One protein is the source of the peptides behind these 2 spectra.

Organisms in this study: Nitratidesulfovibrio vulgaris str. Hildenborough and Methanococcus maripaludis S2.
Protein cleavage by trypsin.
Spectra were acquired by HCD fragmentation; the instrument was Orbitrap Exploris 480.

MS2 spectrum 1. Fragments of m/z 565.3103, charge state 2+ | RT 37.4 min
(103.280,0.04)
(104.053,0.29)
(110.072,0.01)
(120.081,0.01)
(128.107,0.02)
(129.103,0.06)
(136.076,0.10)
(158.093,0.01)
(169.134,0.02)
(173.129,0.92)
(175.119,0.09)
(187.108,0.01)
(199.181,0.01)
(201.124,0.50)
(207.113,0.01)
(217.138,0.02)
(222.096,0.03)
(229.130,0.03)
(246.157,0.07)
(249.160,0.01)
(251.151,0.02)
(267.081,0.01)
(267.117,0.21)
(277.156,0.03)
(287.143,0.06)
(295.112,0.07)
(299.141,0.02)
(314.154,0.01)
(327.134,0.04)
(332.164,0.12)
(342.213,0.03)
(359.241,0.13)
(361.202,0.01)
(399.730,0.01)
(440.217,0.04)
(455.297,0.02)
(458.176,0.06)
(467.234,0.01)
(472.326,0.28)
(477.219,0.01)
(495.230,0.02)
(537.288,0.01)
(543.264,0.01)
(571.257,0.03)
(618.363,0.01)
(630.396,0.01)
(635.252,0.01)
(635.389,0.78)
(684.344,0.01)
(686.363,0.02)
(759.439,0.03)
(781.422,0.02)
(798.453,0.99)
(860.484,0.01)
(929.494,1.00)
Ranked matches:
  SLMYYLIAR | secure
Ions assigned: 175.12 [y1 +R], 246.16 [y2 +A], 359.24 [y3 +I], 472.33 [y4 +L], 635.39 [y5 +Y], 798.45 [y6 +Y], 399.73 [y6++], 929.49 [y7 +M], 201.12 [b2 +SL], 332.16 [b3 +M], 495.23 [b4 +Y], 158.09 [y1-NH3], 229.13 [y2-NH3], 342.21 [y3-NH3], 455.30 [y4-NH3], 618.36 [y5-NH3], 781.42 [y6-NH3], 314.15 [b3-H2O], 477.22 [b4-H2O], 173.13 [a2], 467.23 [a4], 249.16 [YL-CO internal], 267.12 [MY-CO internal], 277.16 [YL internal], 295.11 [MY internal], 299.14 [YY-CO internal], 327.13 [YY internal], 440.22 [YYL internal], 458.18 [MYY internal], 571.26 [LMYY internal], 104.05 [immonium M], 136.08 [immonium Y]

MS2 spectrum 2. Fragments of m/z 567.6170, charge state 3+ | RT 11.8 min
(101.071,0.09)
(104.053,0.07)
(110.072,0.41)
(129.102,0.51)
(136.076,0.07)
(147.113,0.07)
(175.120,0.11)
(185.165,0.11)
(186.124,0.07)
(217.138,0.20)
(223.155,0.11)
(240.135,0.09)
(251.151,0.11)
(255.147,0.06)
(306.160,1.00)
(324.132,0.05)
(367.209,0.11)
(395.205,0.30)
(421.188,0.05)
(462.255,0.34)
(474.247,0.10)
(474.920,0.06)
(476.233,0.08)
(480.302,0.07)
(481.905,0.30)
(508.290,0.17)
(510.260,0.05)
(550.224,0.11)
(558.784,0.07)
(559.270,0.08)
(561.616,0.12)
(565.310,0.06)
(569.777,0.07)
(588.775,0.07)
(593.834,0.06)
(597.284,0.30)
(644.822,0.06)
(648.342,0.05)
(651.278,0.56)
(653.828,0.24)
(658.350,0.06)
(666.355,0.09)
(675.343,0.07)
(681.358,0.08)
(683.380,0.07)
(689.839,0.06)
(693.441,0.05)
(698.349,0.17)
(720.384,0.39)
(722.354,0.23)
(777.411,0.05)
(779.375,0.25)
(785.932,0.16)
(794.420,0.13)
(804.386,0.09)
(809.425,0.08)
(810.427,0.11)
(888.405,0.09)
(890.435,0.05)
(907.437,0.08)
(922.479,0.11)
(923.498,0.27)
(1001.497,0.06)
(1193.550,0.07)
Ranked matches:
  SGIHIGTQQKTEDMR | secure
Ions assigned: 175.12 [y1 +R], 306.16 [y2 +M], 421.19 [y3 +D], 550.22 [y4 +E], 651.28 [y5 +T], 779.38 [y6 +K], 907.44 [y7 +Q], 1193.55 [y10 +GTQ], 597.28 [y10++], 653.83 [y11++ +I], 722.35 [y12++ +H], 481.91 [y12+++], 395.21 [b4], 508.29 [b5 +I], 565.31 [b6 +G], 666.36 [b7 +T], 794.42 [b8 +Q], 922.48 [b9 +Q], 698.35 [b13++], 588.78 [y10-NH3++], 644.82 [y11-H2O++], 240.14 [b3-H2O], 648.34 [b7-H2O], 689.84 [b13-NH3++], 367.21 [a4], 561.62 [precursor-H2O+++], 223.16 [IH-CO internal], 251.15 [IH internal], 101.07 [immonium Q], 104.05 [immonium M], 110.07 [immonium H]

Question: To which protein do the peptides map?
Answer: Small ribosomal subunit protein uS2 (rps2, Q6LZG2, Methanococcus maripaludis).

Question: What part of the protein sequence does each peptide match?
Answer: SGIHIGTQQKTEDMR (16-30), SLMYYLIAR (166-174).

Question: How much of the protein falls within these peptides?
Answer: Coverage: 24 of 220 residues, 11%.